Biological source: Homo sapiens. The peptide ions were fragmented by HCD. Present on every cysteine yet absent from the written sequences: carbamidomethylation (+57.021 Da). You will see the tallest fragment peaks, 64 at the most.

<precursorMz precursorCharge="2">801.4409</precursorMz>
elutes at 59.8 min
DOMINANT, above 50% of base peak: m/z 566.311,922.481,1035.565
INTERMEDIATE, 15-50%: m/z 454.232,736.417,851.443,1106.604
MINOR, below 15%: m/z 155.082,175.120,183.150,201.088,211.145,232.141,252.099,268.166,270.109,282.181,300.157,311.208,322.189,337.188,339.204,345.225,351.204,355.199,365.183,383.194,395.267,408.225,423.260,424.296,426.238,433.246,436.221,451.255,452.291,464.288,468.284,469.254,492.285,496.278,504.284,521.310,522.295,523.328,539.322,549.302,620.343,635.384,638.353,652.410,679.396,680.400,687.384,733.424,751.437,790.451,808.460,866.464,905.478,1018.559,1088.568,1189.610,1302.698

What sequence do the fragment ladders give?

Charge 2+ and m/z 801.4409 put the neutral mass of the precursor at 1600.867 Da.

y series (read from the C-terminus; start 19.018, water plus a proton):
y1 175.120: +156.102 = R
y2 322.189: +147.069 = F
y3 469.254: +147.065 = F
y4 566.311: +97.057 = P
y5 679.396: +113.085 = L/I
y6 736.417: +57.021 = G
y7 851.443: +115.026 = D
y8 922.481: +71.038 = A
y9 1035.565: +113.084 = L/I
y10 1106.604: +71.039 = A
From the final y ion to the whole peptide (MH+): 495.27 = a gap (residues unknown)

We read the b series from the N-terminus, starting from a proton (1.007):
b? 383.194: +382.187 = a gap (residues unknown)
b? 496.278: +113.084 = L/I
b? 680.400: +184.122 = maybe A + L/I; order not shown
b? 751.437: +71.037 = A
b? 866.464: +115.027 = D

These singly charged ions give only part of the sequence: [382.187 Da]LALADGLPFFR. Each L may be isoleucine.

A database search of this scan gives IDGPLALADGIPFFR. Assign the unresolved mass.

382.187: IDGP, 382.185 by calculation
The whole peptide comes to 1600.861 Da, against 1600.867 measured.

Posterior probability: 99%
Peaks accounted for: 155.082 is GP internal; 175.120 is y1; 183.150 is PL-CO internal; 211.145 is PL internal; 268.166 is GPL internal; 270.109 is DGP internal; 282.181 is PLA internal; 300.157 is LAD internal; 322.189 is y2; 339.204 is GPLA internal; 355.199 is a4; 365.183 is b4-H2O; 383.194 is b4; 395.267 is PLAL internal; 468.284 is a5; 469.254 is y3; 496.278 is b5; 549.302 is b6-H2O; 566.311 is y4; 652.410 is a7; 679.396 is y5; 680.400 is b7; 687.384 is y13++; 733.424 is b8-H2O; 736.417 is y6; 751.437 is b8; 851.443 is y7; 866.464 is b9; 905.478 is b10-H2O; 922.481 is y8; 1018.559 is b11-H2O; 1035.565 is y9; 1106.604 is y10